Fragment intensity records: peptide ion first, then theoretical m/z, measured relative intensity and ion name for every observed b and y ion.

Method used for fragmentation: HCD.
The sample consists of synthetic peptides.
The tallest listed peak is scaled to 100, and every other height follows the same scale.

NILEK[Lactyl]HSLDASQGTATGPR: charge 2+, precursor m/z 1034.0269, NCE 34
175.1190	15	y1
228.1343	47	b2
272.1717	4	y2
329.1932	6	y3
341.2183	24	b3
430.2408	6	y4
470.2609	20	b4
501.2780	5	y5
659.3471	10	y7
670.3770	6	b5
699.3420	22	y14++
787.4057	11	y8
799.4001	10	y15++
807.4359	15	b6
863.9214	7	y16++
874.4377	19	y9
894.4680	10	b7
920.4634	18	y17++
945.4749	47	y10
1060.5018	35	y11
1122.5790	6	b9
1173.5858	35	y12
1260.6179	100	y13
1397.6768	73	y14
1597.7928	22	y15
1726.8354	13	y16
1839.9196	7	y17

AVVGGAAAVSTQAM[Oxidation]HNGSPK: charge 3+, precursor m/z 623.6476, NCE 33
147.1128	22	y1
171.1128	100	b2
244.1656	36	y2
270.1812	13	b3
502.2620	10	y5
543.7535	11	y10++
587.2695	30	y11++
636.8037	24	y12++
672.3223	34	y13++
707.8408	24	y14++
743.3594	11	y15++
771.8701	10	y16++
786.3563	11	y7
800.3808	50	y17++
849.9150	24	y18++
857.3934	17	y8
985.4520	27	y9
1086.4996	25	y10
1173.5317	79	y11
1272.6001	23	y12
1343.6372	12	y13

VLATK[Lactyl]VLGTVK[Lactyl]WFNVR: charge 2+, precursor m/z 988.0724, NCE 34
175.1190	14	y1
213.1598	20	b2
274.1874	3	y2
284.1969	9	b3
385.2445	5	b4
388.2303	10	y3
535.2987	14	y4
585.3607	16	b5
684.4291	6	b6
721.3780	21	y5
797.5131	2	b7
921.4941	26	y6
1020.5625	16	y7
1121.6102	21	y8
1178.6317	100	y9
1291.7157	92	y10
1390.7842	51	y11
1590.9003	12	y12
1691.9479	7	y13
1762.9850	7	y14

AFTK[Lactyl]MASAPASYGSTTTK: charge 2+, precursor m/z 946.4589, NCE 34
147.1128	13	y1
219.1128	13	b2
450.2558	11	y4
537.2878	6	y5
594.3093	18	y6
757.3727	14	y7
844.4047	21	y8
915.4418	9	y9
1012.4946	100	y10
1083.5317	25	y11
1170.5637	44	y12
1241.6008	58	y13
1372.6414	24	y14

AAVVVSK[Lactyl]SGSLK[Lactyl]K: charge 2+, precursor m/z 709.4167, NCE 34
143.0815	15	b2
147.1128	15	y1
242.1499	100	b3
341.2183	50	b4
347.2289	30	y2
440.2867	6	b5
446.2609	4	y7++
460.3130	10	y3
547.3450	9	y4
604.3665	19	y5
691.3985	49	y6
891.5146	25	y7
978.5466	99	y8
1077.6150	79	y9
1176.6835	30	y10
1275.7518	4	y11

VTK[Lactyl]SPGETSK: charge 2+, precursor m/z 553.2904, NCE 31
147.1128	16	y1
201.1234	25	b2
234.1448	14	y2
309.6583	2	y6++
335.1925	14	y3
353.1743	2	y7++
401.2395	17	b3
453.2324	20	y8++
464.2351	5	y4
480.2376	3	b9++
488.2715	7	b4
503.7562	30	y9++
521.2566	8	y5
618.3093	100	y6
705.3414	97	y7
771.3883	1	b7
905.4575	55	y8
959.4680	1	b9
1006.5051	13	y9